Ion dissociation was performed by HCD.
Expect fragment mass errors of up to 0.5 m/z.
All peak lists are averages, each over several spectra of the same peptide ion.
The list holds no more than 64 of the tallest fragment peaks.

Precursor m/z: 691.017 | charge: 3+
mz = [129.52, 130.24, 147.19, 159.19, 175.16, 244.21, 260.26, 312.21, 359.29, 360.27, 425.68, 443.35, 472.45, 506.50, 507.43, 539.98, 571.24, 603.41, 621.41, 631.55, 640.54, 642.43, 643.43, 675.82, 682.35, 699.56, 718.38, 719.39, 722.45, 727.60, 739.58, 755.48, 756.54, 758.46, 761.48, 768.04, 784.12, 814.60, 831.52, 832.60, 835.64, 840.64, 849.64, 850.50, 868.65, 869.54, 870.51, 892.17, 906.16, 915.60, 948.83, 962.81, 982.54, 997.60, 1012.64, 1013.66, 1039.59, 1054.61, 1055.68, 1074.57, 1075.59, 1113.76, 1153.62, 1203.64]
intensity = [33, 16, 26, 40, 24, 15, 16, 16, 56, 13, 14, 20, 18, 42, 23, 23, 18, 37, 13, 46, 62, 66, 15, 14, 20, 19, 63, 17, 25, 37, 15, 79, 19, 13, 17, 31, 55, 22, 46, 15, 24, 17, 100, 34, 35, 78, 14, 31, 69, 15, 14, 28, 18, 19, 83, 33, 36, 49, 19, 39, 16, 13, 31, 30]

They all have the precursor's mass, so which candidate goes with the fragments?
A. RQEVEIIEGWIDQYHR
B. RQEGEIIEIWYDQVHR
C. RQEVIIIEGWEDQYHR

RQEVEIIEGWIDQYHR, option A.

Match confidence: 99%
Identified fragments:
175.16  y1 +R
312.21  y2 +H
603.41  y4 +QY
718.38  y5 +D
831.52  y6 +I
1074.57  y8 +GW
359.29  y8^3
1203.64  y9 +E
642.43  b5
755.48  b6 +I
868.65  b7 +I
997.60  b8 +E
1054.61  b9 +G
159.19  W immonium
643.43  b5 isotope
719.39  y5 isotope
756.54  b6 isotope
832.60  y6 isotope
1055.68  b9 isotope
1075.59  y8 isotope